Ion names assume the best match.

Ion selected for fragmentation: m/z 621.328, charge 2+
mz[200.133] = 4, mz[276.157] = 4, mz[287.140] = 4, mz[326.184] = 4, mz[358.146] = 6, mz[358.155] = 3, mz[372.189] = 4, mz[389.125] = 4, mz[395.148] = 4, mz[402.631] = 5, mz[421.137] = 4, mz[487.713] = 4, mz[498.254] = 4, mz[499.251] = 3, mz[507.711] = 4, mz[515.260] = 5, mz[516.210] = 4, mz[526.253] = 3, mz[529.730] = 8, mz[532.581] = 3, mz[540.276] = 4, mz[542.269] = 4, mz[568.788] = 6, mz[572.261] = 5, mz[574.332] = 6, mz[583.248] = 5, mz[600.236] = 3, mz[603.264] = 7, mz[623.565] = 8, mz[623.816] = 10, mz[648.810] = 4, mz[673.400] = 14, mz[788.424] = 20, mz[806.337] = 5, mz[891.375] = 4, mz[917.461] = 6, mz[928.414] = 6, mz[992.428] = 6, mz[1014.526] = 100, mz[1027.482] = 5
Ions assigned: 1014.526 y9 | 788.424 y7 | 673.400 y6 | 917.461 y8 | 574.332 y5 | 499.251 y9-NH3++
Assignment: NLPEDVVSVNR (confident, 99%)
PTMs: none; Elemental formula: C52H88N16O19; Explained intensity: 48%; Cleavages seen: 5 of 10; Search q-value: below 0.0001; From protein: Regulator of nucleoside diphosphate kinase (SAMN05444388_10536, A0A1M5NLG5); Residues: 47-57; Neutral mass: 1240.641 Da; Order not shown by the fragments: N1-L2, V7-R11

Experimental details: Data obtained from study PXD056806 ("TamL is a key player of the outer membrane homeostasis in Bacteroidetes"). The sample analysed here came from Flavobacterium johnsoniae. Experimental condition: medium: CYE medium. Protein digestion was performed with trypsin. The spectra were recorded on timsTOF Pro.